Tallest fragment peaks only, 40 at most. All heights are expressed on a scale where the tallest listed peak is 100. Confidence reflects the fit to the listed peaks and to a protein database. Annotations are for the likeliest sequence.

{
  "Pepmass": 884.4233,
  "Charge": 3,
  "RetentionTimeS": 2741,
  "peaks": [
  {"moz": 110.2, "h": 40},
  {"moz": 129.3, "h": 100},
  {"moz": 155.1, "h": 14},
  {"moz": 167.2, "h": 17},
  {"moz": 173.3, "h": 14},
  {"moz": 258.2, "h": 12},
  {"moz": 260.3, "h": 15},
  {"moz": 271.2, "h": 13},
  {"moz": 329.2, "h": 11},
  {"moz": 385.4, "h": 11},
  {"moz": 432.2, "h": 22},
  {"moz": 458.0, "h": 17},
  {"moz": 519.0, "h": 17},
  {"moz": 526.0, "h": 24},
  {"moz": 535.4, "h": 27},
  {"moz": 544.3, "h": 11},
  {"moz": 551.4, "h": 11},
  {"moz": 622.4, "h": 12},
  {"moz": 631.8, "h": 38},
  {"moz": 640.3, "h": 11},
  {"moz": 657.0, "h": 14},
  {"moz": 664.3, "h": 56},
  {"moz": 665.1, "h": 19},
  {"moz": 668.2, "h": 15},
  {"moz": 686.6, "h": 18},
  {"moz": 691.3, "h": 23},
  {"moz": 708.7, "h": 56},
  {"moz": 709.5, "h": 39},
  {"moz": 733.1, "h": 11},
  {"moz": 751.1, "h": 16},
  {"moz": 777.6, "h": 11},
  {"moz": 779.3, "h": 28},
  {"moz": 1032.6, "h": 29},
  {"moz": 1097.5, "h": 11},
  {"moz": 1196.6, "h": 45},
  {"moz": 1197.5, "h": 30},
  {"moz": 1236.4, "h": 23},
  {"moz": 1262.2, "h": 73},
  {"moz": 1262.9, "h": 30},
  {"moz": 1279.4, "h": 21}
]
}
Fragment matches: 110.2 = immonium H; 260.3 = b2; 271.2 = y2-NH3; 329.2 = b3-H2O; 519.0 = y8 2+; 535.4 = y4; 640.3 = y10 2+; 664.3 = y5; 665.1 = y5 iso1; 708.7 = y11 2+; 751.1 = b12 2+; 779.3 = y6; 1032.6 = y16 2+; 1196.6 = y19 2+; 1262.2 = y20 2+; 1279.4 = y10
Proposed peptides:
#1 KMSIQEYELIHQDKEDESC[Carbamidomethyl]LR (99%)
Modifications: carbamidomethylation on C19; Precursor mass error: +4.3 ppm; Explained intensity: 47%; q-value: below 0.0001; Source protein: Phosducin (Pdc, Q9QW08); Residues: 69-89; Taxon: Mus musculus

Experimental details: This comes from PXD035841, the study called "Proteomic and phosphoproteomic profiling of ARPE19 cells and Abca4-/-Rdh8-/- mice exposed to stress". Species in the dataset: Homo sapiens and Mus musculus. The sample: genotype: Abca4-/-Rdh8-/- double knockout; material: retina. Digested with trypsin. Spectra from Orbitrap Fusion Lumos, fragmentation method HCD. The fragment scans are low resolution (about ±0.5 m/z).